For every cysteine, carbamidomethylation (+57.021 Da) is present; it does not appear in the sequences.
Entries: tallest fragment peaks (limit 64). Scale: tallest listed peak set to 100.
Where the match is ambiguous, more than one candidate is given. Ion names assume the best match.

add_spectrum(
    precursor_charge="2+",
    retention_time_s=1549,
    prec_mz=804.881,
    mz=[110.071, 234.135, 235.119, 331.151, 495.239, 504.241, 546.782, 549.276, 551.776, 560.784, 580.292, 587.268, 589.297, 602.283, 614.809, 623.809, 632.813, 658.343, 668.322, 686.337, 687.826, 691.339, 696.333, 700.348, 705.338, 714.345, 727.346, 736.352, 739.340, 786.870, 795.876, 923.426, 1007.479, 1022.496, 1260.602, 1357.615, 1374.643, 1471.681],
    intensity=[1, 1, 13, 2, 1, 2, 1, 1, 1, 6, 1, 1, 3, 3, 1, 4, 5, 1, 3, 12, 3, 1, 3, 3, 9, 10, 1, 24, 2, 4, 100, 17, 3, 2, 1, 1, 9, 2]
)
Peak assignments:
y5: 602.283
y6: 739.340
y8: 923.426
y9: 1022.496
y11: 1260.602
y12: 1374.643
y12++: 687.826
y13++: 736.352
b2: 235.119
b5: 587.268
b6: 686.337
b9: 1007.479
b9++: 504.241
b10++: 560.784
b11++: 589.297
b12++: 632.813
b13++: 714.345
y12-NH3: 1357.615
y13-H2O++: 727.346
b3-H2O: 331.151
b6-H2O: 668.322
b9-H2O++: 495.239
b10-H2O++: 551.776
b11-H2O++: 580.292
b12-H2O++: 623.809
b13-H2O++: 705.338
a6: 658.343
p-H2O++: 795.876
int. PNTHV: 549.276
imm(H): 110.071
Leading candidate: HPNTHVPSHLGSYY 99%
PTMs: none; Intensity explained: 94%; Backbone bonds with an ion: 11 of 13; Neutral mass: 1607.747 Da

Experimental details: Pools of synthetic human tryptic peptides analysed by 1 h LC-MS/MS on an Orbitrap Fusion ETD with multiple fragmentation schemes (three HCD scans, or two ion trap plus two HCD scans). The sample: run type: standard. Fragmentation | HCD. Sample: chemically synthesised peptides.